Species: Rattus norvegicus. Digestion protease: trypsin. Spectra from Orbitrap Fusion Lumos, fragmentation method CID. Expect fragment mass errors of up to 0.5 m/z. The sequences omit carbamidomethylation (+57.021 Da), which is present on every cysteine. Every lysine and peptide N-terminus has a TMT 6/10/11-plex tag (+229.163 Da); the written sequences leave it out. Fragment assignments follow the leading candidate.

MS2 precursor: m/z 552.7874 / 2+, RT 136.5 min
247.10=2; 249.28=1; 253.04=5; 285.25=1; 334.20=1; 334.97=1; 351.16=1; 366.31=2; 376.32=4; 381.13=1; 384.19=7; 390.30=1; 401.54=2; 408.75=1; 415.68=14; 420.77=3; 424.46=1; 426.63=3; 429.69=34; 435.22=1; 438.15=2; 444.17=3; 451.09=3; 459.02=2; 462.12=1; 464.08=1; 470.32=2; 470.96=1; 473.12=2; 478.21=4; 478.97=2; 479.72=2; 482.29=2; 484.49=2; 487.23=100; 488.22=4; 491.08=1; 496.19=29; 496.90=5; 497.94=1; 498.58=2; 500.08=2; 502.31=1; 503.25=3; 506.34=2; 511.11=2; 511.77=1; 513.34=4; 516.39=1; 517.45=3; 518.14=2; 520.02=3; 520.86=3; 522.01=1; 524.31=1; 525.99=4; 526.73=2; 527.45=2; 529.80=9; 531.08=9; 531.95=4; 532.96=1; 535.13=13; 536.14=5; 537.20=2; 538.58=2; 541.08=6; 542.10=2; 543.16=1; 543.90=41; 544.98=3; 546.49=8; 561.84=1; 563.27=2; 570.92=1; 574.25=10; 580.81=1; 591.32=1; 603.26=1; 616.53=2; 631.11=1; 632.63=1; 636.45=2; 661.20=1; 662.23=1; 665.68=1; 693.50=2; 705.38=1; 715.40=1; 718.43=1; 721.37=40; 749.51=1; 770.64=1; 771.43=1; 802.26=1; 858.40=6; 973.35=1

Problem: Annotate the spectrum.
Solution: 247.10 y2 | 384.19 y3 | 429.69 b5^2 | 487.23 b6^2 | 503.25 b2 | 531.08 y4 | 531.95 y4 isotope | 543.90 p-H2O^2 | 574.25 b3 | 721.37 b4 | 858.40 b5

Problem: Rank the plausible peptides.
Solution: CLAFHDI
ID confidence: highly likely
Runners-up: none found